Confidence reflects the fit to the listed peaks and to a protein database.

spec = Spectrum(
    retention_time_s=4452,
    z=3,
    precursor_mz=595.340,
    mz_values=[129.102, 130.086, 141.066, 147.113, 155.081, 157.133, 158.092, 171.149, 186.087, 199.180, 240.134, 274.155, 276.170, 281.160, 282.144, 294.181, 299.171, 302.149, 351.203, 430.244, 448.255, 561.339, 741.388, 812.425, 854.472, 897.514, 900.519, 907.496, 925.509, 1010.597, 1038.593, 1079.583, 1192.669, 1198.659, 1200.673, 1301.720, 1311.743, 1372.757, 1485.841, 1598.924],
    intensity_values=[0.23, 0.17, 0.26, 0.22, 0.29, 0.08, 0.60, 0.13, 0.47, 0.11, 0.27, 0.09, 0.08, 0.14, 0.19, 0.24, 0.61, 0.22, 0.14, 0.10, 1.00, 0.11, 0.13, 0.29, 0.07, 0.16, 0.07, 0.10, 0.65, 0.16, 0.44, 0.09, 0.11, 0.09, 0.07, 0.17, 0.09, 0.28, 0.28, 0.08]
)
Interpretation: NAILATGSRPIEIPGFK [confident]
Modifications: none | Theoretical neutral mass: 1782.9992 Da | Matched intensity: 63% | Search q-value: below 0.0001 | From protein: Dihydrolipoyl dehydrogenase (lpdA, A0A0B6AH20) | Protein positions: 142-158 | Order not shown by the fragments: N1-A2, G7-R9, P10-E12
Peak assignments: {"y1": 147.11, "y2": 294.18, "y3": 351.20, "y4": 448.26, "y5": 561.34, "y8": 900.52, "y11": 1200.67, "y12": 1301.72, "y13": 1372.76, "y14": 1485.84, "y15": 1598.92, "b2": 186.09, "b3": 299.17, "y1-H2O": 129.10, "y1-NH3": 130.09, "y2-H2O": 276.17, "y4-H2O": 430.24, "b3-H2O": 281.16, "b3-NH3": 282.14, "a2": 158.09, "internal PG": 155.08, "internal PGF": 302.15}

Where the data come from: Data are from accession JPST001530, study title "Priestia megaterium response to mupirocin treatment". The sample was obtained from Priestia megaterium NBRC 15308 = ATCC 14581. The sample: strain: NBRC 15308 (ATCC 14581). Enzyme used for proteolysis: trypsin. The instrument used was Q Exactive.